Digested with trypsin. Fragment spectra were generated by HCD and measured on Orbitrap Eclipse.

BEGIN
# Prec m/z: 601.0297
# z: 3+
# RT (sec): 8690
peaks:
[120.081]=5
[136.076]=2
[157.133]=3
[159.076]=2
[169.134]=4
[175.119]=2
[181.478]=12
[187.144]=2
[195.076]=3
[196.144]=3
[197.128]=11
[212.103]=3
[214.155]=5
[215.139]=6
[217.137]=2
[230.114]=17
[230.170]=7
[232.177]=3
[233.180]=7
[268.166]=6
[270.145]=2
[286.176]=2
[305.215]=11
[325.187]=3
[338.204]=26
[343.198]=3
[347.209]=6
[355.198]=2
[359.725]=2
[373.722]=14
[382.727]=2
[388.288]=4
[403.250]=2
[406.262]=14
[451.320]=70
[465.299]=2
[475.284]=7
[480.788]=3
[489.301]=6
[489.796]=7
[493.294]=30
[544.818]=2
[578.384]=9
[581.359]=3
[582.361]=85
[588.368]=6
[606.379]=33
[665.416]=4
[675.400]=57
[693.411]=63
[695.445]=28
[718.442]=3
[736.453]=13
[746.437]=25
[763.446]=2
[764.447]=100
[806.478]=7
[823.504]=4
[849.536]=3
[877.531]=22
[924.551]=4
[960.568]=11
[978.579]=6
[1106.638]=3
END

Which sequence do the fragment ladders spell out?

Given a precursor m/z of 601.0297 and a charge of 3+, the neutral mass equals 1800.067 Da.

For the y series, read from the C-terminus and start from water plus a proton (19.018):
y1 451.320: +432.302 = K(+304.21)
y2 582.361: +131.041 = M
y3 695.445: +113.084 = L/I
y4 823.504: +128.059 = Q
y5 924.551: +101.047 = T
Step from the last y ion to MH+: 876.52 = a stretch that the mass alone does not identify

Starting from a proton (1.007), the b series reads from the N-terminus:
b1 406.262: +405.255 = T with the terminal +304.21
b2 493.294: +87.032 = S
b3 606.379: +113.085 = L/I
b4 693.411: +87.032 = S
b5 764.447: +71.036 = A
b6 877.531: +113.084 = L/I
b7 978.579: +101.048 = T
b8 1106.638: +128.059 = Q
From the last b ion to the whole peptide (MH+ - H2O): 676.43 = a stretch that the mass alone does not identify

Peptide: [TMTpro]-TSLSALTQLMK[TMTpro] | calculated mass: 1800.068 Da. Telling L from I takes more than these masses.

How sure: 0.99
Marked peaks:
159.076,internal SA
187.144,internal LT-CO
197.128,internal LT-H2O
212.103,internal TQ-H2O
215.139,internal LT
230.114,internal TQ
268.166,internal ALT-H2O
286.176,internal ALT
305.215,cleaved tag
325.187,internal LTQ-H2O
343.198,internal LTQ
406.262,b1
451.320,y1
465.299,a2
475.284,b2-H2O
493.294,b2
578.384,a3
582.361,y2
588.368,b3-H2O
606.379,b3
665.416,a4
675.400,b4-H2O
693.411,b4
695.445,y3
736.453,a5
746.437,b5-H2O
764.447,b5
806.478,y4-NH3
823.504,y4
849.536,a6
877.531,b6
924.551,y5
960.568,b7-H2O
978.579,b7
1106.638,b8